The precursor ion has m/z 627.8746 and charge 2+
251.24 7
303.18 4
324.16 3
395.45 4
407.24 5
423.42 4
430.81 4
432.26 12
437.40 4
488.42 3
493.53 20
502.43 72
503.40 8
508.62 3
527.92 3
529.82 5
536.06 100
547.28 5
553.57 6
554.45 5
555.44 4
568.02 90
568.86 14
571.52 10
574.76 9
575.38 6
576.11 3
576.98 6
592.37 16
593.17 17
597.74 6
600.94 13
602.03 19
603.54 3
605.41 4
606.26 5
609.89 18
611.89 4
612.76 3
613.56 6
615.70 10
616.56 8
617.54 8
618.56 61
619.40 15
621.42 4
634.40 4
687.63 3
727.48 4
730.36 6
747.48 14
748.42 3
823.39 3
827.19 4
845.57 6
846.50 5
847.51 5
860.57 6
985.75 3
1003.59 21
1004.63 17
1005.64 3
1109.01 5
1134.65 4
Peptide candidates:
#1 LAPLIISDERK: confident, 99%
Mods: none
Calculated mass: 1253.7343 Da
Cleavages seen: 8 of 10
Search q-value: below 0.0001
From protein: Citrate synthase (B2M23_17935, A0A1H0MUU0)
Organism: Eubacterium limosum
Neutral mass: 1253.735 Da
Stretches of unproven order: P3-L4, R10-K11
Labelled peaks: 303.18 [y2], 395.45 [b4], 432.26 [y3], 536.06 [y9²⁺], 547.28 [y4], 571.52 [y10²⁺], 603.54 [b6-H2O], 618.56 [p-H2O²⁺], 621.42 [b6], 634.40 [y5], 730.36 [y6-NH3], 747.48 [y6], 748.42 [y6 M+1], 823.39 [b8], 860.57 [y7]

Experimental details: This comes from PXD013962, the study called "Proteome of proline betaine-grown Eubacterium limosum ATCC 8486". Sample species: Eubacterium limosum. The study asks which enzymes let the human gut acetogen Eubacterium limosum demethylate proline betaine to N-methyl proline. Cells grown on defined medium with proline betaine were profiled by proteomics, and the proteomes were compared with lactate-grown cells to find the proline betaine:tetrahydrofolate methyltransferase system. Sample conditions: strain: ATCC 8486; material: cells; medium: defined medium with 50 mM proline betaine; treatment: growth substrate proline betaine. Proteins were proteolysed with trypsin. The mass spectrometer used for acquisition was Orbitrap Fusion. Low-resolution MS/MS; allow 0.5 m/z on fragment masses.